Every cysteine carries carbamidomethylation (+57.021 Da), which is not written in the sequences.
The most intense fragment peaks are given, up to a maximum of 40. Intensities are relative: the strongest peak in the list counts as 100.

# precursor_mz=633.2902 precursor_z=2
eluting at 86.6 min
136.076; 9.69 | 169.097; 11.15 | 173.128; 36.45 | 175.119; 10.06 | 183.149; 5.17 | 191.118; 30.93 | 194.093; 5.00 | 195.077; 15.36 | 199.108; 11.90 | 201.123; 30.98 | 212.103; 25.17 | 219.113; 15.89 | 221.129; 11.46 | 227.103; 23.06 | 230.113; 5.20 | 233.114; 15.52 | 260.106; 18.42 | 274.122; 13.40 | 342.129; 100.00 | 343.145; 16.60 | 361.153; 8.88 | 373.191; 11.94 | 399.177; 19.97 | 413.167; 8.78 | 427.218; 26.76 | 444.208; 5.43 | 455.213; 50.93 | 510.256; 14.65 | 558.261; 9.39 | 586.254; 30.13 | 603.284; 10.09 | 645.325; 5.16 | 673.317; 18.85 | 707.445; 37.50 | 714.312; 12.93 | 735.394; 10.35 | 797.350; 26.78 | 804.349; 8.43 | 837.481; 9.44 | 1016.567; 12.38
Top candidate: FAPEDIMQTVD - 90%
Modifications: none | Theoretical neutral mass: 1264.5646 Da | Mass error: +1.0 ppm | Explained intensity: 13% | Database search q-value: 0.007 | Order not shown by the fragments: F1-A2, P3-I6, Q8-T9, V10-D11
What each peak is:
136.076; 9.69 unknown | 169.097; 11.15 unknown | 173.128; 36.45 unknown | 175.119; 10.06 unknown | 183.149; 5.17 unknown | 191.118; 30.93 a2 | 194.093; 5.00 unknown | 195.077; 15.36 unknown | 199.108; 11.90 unknown | 201.123; 30.98 unknown | 212.103; 25.17 unknown | 219.113; 15.89 b2 | 221.129; 11.46 unknown | 227.103; 23.06 unknown | 230.113; 5.20 unknown | 233.114; 15.52 y2 | 260.106; 18.42 unknown | 274.122; 13.40 unknown | 342.129; 100.00 unknown | 343.145; 16.60 unknown | 361.153; 8.88 unknown | 373.191; 11.94 unknown | 399.177; 19.97 unknown | 413.167; 8.78 unknown | 427.218; 26.76 unknown | 444.208; 5.43 y4-H2O | 455.213; 50.93 unknown | 510.256; 14.65 unknown | 558.261; 9.39 unknown | 586.254; 30.13 unknown | 603.284; 10.09 unknown | 645.325; 5.16 a6 | 673.317; 18.85 b6 | 707.445; 37.50 unknown | 714.312; 12.93 unknown | 735.394; 10.35 unknown | 797.350; 26.78 unknown | 804.349; 8.43 b7 | 837.481; 9.44 unknown | 1016.567; 12.38 unknown

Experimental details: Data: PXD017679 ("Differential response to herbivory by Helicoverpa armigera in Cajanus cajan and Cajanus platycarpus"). The biological material was derived from Cajanus cajan. Sample conditions: material: leaf. Proteolysis was carried out with trypsin. Instrument | Q Exactive HF.